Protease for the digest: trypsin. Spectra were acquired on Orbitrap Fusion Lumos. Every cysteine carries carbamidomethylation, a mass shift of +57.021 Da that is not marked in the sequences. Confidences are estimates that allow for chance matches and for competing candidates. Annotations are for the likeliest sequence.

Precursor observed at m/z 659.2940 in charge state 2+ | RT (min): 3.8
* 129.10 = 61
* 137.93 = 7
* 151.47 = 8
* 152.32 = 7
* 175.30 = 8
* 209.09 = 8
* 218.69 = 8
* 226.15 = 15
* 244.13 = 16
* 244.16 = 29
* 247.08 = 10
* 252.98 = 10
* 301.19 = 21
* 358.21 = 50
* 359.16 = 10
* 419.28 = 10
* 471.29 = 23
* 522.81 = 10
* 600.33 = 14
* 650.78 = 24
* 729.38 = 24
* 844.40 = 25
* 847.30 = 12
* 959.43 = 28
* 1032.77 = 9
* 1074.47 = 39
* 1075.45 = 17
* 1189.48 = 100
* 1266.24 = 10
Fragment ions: 129.10 y1-H2O | 226.15 y2-H2O | 244.13 b2 | 244.16 y2 | 301.19 y3 | 358.21 y4 | 359.16 b3 | 471.29 y5 | 600.33 y6 | 650.78 prec-NH3++ | 729.38 y7 | 844.40 y8 | 847.30 b7 | 959.43 y9 | 1074.47 y10 | 1189.48 y11
Candidates, best first:
1. KDDDDEEIGGPK	secure, 99%
Elemental formula: C53H84N14O25
Monoisotopic mass: 1316.5732 Da
Explained intensity: 80%
Bond coverage: 10 of 11
Neutral mass: 1316.573 Da